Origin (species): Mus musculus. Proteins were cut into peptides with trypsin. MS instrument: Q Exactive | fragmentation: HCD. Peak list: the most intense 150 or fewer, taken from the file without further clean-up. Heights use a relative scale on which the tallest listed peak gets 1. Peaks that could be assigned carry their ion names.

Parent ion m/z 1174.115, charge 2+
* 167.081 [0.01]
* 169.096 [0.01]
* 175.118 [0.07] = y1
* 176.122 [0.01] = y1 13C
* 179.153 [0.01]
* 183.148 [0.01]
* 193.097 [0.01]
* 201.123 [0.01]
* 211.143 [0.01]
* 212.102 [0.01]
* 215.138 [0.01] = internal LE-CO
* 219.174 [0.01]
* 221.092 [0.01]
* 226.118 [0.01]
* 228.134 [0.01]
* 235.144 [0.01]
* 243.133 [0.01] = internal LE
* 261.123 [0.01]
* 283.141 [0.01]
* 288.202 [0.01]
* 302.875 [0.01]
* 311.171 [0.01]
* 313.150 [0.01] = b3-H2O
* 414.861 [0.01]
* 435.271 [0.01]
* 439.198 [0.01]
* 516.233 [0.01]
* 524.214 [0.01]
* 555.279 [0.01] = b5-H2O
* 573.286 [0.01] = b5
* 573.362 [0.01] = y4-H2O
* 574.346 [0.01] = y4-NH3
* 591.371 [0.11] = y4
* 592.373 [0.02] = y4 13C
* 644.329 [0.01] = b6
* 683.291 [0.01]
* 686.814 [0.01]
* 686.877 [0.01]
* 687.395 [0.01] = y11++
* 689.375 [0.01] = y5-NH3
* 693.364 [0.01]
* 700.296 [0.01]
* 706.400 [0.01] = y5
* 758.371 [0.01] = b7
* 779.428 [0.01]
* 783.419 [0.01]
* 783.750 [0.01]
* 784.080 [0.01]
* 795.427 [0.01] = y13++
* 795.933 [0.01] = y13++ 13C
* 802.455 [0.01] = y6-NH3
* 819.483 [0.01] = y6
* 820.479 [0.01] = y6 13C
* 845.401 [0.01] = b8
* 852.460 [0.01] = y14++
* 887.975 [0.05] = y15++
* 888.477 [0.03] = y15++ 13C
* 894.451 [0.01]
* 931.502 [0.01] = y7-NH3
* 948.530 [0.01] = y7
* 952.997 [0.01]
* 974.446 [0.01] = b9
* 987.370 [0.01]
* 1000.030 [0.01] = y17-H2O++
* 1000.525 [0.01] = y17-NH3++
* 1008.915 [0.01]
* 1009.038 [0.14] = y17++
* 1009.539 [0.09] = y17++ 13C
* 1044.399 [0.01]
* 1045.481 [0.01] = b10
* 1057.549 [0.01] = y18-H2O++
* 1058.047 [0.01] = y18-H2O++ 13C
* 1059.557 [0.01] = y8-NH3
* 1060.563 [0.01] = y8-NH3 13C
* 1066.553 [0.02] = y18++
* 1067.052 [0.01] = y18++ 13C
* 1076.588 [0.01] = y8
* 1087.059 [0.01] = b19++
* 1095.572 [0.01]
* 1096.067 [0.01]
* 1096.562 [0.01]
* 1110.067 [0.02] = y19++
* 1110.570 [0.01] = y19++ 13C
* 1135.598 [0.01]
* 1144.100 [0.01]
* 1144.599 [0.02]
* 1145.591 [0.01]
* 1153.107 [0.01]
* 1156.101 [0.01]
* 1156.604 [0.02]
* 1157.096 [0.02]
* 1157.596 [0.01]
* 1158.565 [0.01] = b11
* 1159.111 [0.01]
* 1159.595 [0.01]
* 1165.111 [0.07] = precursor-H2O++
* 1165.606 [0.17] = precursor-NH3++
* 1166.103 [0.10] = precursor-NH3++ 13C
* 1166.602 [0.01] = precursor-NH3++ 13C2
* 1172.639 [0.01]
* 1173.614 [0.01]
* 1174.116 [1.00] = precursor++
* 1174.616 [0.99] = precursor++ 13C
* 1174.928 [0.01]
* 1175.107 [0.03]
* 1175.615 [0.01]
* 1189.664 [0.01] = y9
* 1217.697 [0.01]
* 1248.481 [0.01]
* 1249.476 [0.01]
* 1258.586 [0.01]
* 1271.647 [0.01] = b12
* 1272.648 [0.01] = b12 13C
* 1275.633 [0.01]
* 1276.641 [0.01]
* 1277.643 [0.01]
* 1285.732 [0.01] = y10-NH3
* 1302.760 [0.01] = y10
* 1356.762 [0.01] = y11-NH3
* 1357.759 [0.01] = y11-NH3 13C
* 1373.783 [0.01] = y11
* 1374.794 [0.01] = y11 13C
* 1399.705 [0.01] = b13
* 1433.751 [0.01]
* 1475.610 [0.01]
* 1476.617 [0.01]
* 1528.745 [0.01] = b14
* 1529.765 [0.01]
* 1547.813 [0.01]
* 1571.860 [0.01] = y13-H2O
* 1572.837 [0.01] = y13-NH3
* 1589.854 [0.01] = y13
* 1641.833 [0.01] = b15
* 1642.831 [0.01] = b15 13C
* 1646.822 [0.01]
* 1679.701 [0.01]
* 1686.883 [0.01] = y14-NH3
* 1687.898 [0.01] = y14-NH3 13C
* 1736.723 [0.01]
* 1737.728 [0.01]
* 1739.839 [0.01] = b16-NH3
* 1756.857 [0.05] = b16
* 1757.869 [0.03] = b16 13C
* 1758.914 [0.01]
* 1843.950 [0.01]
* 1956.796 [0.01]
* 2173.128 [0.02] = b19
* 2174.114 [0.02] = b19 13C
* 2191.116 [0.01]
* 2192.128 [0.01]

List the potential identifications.
KSDLEANSEALIQEIDFLRR (prob. 99%)